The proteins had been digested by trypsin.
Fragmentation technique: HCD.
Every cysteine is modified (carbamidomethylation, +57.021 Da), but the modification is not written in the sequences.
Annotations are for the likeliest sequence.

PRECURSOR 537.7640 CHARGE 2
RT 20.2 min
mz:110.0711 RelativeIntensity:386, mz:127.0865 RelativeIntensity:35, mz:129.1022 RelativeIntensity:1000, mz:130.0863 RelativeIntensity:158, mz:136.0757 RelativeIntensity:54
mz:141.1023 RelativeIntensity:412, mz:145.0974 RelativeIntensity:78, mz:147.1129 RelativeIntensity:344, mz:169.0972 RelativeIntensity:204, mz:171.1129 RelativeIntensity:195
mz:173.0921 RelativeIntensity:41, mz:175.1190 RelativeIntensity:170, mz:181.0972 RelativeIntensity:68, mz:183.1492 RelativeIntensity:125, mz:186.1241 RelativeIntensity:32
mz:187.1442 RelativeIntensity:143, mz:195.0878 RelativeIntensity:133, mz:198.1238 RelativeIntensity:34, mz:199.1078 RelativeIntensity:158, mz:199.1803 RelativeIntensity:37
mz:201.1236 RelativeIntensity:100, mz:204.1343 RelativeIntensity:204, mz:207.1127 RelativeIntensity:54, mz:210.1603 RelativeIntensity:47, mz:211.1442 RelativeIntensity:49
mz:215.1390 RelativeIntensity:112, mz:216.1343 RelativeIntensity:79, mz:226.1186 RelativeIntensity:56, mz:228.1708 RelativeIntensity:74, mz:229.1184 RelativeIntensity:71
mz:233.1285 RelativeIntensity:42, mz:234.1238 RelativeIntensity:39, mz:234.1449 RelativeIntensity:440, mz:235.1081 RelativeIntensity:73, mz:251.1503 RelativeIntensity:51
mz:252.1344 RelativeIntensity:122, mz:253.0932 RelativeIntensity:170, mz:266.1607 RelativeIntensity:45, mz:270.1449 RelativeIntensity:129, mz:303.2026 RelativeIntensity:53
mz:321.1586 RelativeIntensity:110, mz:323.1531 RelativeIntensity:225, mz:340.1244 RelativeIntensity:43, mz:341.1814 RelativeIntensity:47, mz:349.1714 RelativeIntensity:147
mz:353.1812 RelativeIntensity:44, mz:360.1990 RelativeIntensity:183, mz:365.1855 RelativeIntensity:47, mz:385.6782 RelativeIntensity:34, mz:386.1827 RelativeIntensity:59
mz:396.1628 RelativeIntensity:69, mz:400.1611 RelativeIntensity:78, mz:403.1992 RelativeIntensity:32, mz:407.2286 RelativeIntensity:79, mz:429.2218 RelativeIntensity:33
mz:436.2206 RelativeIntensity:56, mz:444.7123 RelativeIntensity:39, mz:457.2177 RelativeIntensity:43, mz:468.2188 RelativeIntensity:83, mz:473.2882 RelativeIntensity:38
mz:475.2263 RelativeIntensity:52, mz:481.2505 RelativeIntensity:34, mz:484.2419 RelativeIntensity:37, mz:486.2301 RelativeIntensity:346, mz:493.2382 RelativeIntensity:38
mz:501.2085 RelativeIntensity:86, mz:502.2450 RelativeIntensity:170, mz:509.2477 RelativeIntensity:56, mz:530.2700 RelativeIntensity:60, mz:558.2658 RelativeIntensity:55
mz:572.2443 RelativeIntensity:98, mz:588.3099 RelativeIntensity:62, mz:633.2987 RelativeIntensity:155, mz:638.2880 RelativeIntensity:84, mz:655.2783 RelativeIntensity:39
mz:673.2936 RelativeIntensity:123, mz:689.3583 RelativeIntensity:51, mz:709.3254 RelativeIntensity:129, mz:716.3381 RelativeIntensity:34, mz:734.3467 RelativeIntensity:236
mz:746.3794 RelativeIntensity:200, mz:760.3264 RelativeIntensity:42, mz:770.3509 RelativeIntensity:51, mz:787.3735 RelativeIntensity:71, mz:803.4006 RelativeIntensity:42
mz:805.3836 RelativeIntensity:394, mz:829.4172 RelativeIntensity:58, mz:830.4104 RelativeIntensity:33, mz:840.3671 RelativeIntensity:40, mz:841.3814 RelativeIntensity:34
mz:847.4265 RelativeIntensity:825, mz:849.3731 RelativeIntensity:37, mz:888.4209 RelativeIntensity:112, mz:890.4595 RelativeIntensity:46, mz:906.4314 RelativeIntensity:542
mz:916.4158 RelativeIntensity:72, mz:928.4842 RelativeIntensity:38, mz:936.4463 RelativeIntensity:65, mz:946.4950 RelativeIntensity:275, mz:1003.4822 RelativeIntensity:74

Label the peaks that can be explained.
129.1022 y1-H2O, 906.4314 y8, 234.1449 y2, 141.1023 a2, 805.3836 y7, 110.0711 imm(H), 486.2301 y4, 147.1129 y1, 734.3467 y6, 169.0972 b2, 502.2450 y9^2+, 130.0863 y1-NH3, 633.2987 y5, 349.1714 y3, 270.1449 b3, 252.1344 b3-H2O, 888.4209 y8-H2O, 501.2085 int TFHD, 468.2188 y4-H2O, 216.1343 y2-H2O, 400.1611 int FHD, 1003.4822 y9, 787.3735 y7-H2O, 386.1827 int TFH, 341.1814 b4, 340.1244 int HDS, 457.2177 int ATFH, 444.7123 y8-H2O^2+, 493.2382 y9-H2O^2+, 841.3814 b8, 716.3381 y6-H2O, 403.1992 y7^2+

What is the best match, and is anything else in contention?
APTATFHDSK (99%)

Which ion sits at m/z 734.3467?
mz=734.3467; ion=y6; description=the last 6 residues (TFHDSK), charge 1+

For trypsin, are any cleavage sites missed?
No site was missed.

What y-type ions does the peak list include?
y1, y2, y3, y4, y5, y6, y7, y8 and y9.

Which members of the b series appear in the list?
b2, b3, b4 and b8.